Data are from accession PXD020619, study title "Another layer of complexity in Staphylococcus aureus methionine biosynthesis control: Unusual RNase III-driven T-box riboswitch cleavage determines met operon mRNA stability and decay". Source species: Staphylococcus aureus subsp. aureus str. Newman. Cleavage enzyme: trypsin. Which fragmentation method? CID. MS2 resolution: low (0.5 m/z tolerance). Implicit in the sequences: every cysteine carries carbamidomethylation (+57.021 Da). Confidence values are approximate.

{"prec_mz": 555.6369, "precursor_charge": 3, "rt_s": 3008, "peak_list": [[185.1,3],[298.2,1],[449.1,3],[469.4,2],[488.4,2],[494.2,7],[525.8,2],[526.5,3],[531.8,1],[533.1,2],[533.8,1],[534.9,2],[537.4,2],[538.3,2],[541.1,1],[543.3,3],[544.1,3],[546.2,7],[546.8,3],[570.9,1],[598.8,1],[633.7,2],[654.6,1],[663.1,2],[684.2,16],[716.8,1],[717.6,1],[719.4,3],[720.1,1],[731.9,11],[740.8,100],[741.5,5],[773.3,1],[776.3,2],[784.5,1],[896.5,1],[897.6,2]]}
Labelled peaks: 185.1 is b2 | 633.7 is y11²⁺ | 684.2 is b7 or y12²⁺ | 731.9 is y13-H2O²⁺ | 740.8 is y13²⁺
Leading candidate: AILTNNGDK[Label:13C(6)15N(2)]NFVTNK[Label:13C(6)15N(2)] [0.75]
Observed mass: 1663.889 Da